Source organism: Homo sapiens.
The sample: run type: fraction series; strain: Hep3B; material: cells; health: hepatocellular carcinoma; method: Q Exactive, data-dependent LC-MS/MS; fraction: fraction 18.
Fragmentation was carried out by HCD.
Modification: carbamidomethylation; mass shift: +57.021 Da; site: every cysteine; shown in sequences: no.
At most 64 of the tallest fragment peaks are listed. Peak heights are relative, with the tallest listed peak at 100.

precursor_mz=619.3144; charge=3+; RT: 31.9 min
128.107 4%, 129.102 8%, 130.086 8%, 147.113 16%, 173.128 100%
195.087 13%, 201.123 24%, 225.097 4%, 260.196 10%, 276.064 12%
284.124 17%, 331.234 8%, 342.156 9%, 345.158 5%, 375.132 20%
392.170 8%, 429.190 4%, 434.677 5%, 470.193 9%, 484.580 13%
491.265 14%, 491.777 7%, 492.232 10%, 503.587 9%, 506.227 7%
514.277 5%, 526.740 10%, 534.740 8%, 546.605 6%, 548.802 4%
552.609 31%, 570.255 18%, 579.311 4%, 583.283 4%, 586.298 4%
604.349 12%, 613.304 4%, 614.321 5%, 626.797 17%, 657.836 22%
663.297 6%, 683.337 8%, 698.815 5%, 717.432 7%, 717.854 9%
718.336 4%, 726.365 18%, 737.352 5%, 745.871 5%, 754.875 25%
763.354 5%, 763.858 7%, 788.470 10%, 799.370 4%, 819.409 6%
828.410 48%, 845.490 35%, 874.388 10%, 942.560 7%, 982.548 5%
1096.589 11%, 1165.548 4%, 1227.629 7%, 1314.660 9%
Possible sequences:
- SIFGHSMGGHGALICALK: near certain
Modifications: only the fixed ones; Cleavages seen: 15 of 17; Observed mass: 1854.921 Da
Ion assignments: {"a2": 173.128, "y16++": 828.410, "y8": 845.490, "y16+++": 552.609, "y15++": 754.875, "b2": 201.123, "y13++": 657.836, "b12++": 570.255, "y14++": 726.365, "b13++": 626.797, "y1": 147.113, "y4": 491.265, "internal GH": 195.087, "y5": 604.349, "y11": 1096.589, "b9": 874.388, "y2": 260.196, "y7": 788.470, "y15+++": 503.587, "y13": 1314.660, "y14-NH3++": 717.854, "internal FGH": 342.156, "y1-H2O": 129.102, "b11++": 534.740, "y1-NH3": 130.086, "y3": 331.234, "b14++": 683.337, "b10++": 506.227, "y6": 717.432, "y9++": 491.777, "b15++ iso1": 763.858, "y12": 1227.629, "y16-H2O++": 819.409, "y12++": 614.321, "y15-H2O++": 745.871, "y9": 982.548, "b15++": 763.354, "internal ICA": 345.158, "internal HS": 225.097, "internal FGHS": 429.190, "y11++": 548.802}